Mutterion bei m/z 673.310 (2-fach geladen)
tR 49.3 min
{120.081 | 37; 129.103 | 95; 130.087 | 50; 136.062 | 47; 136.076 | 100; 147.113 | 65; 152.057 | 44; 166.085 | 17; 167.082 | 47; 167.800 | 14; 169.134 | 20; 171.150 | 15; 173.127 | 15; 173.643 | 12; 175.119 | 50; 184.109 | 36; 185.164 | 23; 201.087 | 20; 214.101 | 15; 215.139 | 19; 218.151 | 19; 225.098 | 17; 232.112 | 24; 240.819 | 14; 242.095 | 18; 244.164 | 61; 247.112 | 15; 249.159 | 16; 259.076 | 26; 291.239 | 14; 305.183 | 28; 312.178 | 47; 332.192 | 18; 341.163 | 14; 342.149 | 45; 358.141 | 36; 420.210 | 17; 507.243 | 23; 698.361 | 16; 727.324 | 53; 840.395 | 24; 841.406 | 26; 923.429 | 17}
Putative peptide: QMVM[Oxidation]IGYSDSAK [0.99]
Formula: C56H92N14O20S2
Monoisotopic mass: 1344.6054 Da
Source protein: Phosphoenolpyruvate carboxylase (ppc, B4F183)
Residues: 534-545
Species: Proteus mirabilis
Neutral mass: 1344.605 Da
Assigned peaks: 129.103 y_1-18, 130.087 y_1-17, 136.076 imm. Y, 147.113 y_1, 218.151 y_2, 232.112 a_2, 242.095 b_2-18, 305.183 y_3, 341.163 b_3-18, 342.149 b_3-17, 420.210 y_4, 507.243 y_5, 727.324 y_7

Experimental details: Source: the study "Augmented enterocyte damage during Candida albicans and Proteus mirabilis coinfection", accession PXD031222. Species listed for the study: Candida albicans and Proteus mirabilis HI4320. Recorded for this sample: strain: HI4320; medium: KBM cell culture medium; treatment: none (unconditioned medium); time: 5 h. Protein digestion was performed with trypsin. The instrument in this experiment was Q Exactive HF.